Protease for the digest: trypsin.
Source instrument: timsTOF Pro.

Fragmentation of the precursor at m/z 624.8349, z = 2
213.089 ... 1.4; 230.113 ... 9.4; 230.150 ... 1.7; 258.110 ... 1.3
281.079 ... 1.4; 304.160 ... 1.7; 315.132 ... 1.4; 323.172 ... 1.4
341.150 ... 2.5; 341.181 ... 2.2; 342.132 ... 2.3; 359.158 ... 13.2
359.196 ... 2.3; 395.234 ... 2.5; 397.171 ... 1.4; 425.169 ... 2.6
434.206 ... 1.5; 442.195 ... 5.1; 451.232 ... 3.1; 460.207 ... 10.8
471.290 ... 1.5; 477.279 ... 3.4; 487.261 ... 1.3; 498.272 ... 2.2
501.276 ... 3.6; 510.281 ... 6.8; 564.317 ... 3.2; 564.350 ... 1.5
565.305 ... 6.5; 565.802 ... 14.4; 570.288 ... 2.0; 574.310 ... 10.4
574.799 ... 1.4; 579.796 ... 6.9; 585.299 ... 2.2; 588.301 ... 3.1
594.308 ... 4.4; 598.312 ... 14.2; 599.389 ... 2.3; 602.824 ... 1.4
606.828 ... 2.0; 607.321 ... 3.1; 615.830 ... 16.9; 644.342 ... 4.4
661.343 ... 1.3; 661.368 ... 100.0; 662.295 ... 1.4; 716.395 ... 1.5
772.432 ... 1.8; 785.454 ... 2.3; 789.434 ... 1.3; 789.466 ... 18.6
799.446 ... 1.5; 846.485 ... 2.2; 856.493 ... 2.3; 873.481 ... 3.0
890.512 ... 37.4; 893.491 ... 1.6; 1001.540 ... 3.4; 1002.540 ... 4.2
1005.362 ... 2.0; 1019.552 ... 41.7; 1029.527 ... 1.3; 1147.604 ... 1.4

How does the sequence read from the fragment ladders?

The neutral mass is 1247.655 Da for the 2+ precursor at m/z 624.8349.

Starting from water plus a proton (19.018), the y series reads from the C-terminus:
y2 304.160: +285.142 = a gap consistent with E + R, or V + W
y3 451.232: +147.072 = F
y4 564.317: +113.085 = L/I
y5 661.368: +97.051 = P
y6 789.466: +128.098 = K
y7 890.512: +101.046 = T
y8 1019.552: +129.040 = E
y9 1147.604: +128.052 = Q
Step from the last y ion to MH+: 101.06 = T

b series read N-terminus first; origin at a proton (1.007):
b2 230.113: +229.106 = a gap consistent with Q + T
b3 359.158: +129.045 = E
b4 460.207: +101.049 = T
b5 588.301: +128.094 = K

Sequence with mass gaps: TQETKPLF{285.142}. Leu and Ile weigh the same, so both are written L.

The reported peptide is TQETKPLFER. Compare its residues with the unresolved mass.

285.142 = ER (calculated 285.144)
Its calculated mass is 1247.651 Da, and the precursor gives 1247.655.

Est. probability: 0.99
Ion assignments:
213.089: b2-NH3+
230.113: b2+
230.150: internal TK
258.110: internal QE
304.160: y2+
341.150: b3-H2O+
341.181: internal ETK-H2O
342.132: b3-NH3+
359.158: b3+
359.196: internal ETK
395.234: y6++
434.206: y3-NH3+
442.195: b4-H2O+
451.232: y3+
460.207: b4+
501.276: y8-H2O++
510.281: y8++
564.317: y4+
565.305: y9-H2O++
565.802: y9-NH3++
570.288: b5-H2O+
574.310: y9++
588.301: b5+
615.830: p-H2O++
644.342: y5-NH3+
661.368: y5+
772.432: y6-NH3+
789.466: y6+
873.481: y7-NH3+
890.512: y7+
1001.540: y8-H2O+
1002.540: y8-NH3+
1019.552: y8+
1147.604: y9+